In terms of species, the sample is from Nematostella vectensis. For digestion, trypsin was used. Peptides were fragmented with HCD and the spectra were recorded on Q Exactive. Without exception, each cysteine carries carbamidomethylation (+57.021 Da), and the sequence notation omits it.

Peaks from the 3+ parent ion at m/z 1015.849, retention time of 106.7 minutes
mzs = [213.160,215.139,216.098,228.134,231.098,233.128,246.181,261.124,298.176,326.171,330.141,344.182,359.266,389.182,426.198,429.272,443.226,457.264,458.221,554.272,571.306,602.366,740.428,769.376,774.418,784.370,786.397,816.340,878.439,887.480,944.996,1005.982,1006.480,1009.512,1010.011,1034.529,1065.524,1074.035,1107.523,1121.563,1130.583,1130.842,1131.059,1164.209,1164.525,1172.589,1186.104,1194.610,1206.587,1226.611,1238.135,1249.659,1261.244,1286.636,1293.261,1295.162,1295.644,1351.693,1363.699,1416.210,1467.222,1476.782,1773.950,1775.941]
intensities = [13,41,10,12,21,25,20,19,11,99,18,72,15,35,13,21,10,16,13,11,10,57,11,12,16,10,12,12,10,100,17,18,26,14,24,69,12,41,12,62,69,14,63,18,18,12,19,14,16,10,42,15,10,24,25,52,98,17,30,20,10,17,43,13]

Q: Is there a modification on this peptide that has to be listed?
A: The answer is no.

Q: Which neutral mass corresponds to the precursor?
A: It is 3044.525 Da, since (m/z − 1.00728) × 3 gives that value.

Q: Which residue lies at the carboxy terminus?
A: Lysine [K].

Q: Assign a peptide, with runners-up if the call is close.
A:
* ITEINSQLEEDPSLINKSPYGDGWIVK [0.99]

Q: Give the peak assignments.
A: int(IV) 213.160 | b2 215.139 | int(SQ) 216.098 | int(IN) 228.134 | int(TE) 231.098 | int(PY-CO) 233.128 | y2 246.181 | int(PY) 261.124 | int(PSL) 298.176 | b3-H2O 326.171 | int(NSQ) 330.141 | b3 344.182 | y3 359.266 | a4 429.272 | int(INSQ) 443.226 | b4 457.264 | int(TEIN) 458.221 | b5 571.306 | y5 602.366 | b7-NH3 769.376 | y7 774.418 | b7 786.397 | y16++ 887.480 | y17++ 944.996 | y18++ 1009.512 | y18++ M+1 1010.011 | y9 1034.529 | y19-NH3++ 1065.524 | y19++ 1074.035 | y10 1121.563 | y20++ 1130.583 | y21-NH3++ 1186.104 | y21++ 1194.610 | y22++ 1238.135 | y11 1249.659 | y23-NH3++ 1286.636 | y23++ 1295.162 | y24++ 1351.693 | y12 1363.699 | y25++ 1416.210 | y13 1476.782 | y16 1773.950

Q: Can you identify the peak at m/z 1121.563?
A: The identity of the m/z 1121.563 peak is y10: the last 10 residues (SPYGDGWIVK), charge 1+.

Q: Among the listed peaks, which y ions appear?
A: y2, y3, y5, y7, y9, y10, y11, y12, y13, y16, y17, y18, y19, y20, y21, y22, y23, y24 and y25.